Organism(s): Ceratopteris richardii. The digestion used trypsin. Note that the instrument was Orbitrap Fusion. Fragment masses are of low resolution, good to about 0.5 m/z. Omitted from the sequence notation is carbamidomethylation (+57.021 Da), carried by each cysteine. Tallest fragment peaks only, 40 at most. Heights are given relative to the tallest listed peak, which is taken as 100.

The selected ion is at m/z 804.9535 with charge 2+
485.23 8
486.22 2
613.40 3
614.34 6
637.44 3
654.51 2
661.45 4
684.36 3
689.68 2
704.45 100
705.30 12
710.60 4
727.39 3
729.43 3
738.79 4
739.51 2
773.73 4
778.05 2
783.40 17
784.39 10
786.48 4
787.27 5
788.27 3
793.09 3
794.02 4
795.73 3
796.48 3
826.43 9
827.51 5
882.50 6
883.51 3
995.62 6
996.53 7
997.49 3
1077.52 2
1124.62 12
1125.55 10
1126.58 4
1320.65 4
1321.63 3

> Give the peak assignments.
485.23 -> y5, 614.34 -> y6 +E, 727.39 -> y7 +L, 826.43 -> y8 +V, 996.53 -> y10 +AV, 613.40 -> b6, 684.36 -> b7 +A, 783.40 -> b8 +V, 882.50 -> b9 +V, 995.62 -> b10 +L, 1124.62 -> b11 +E, 1320.65 -> b13 +PV, 486.22 -> y5 iso1, 784.39 -> b8 iso1, 827.51 -> y8 iso1, 883.51 -> b9 iso1, 997.49 -> y10 iso1, 1125.55 -> b11 iso1, 1321.63 -> b13 iso1

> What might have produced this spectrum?
NKGEIAAVVLEPVVGN (prob. 0.99)

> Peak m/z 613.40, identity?
m/z 613.40 corresponds to b6, i.e. the first 6 residues (NKGEIA), charge 1+.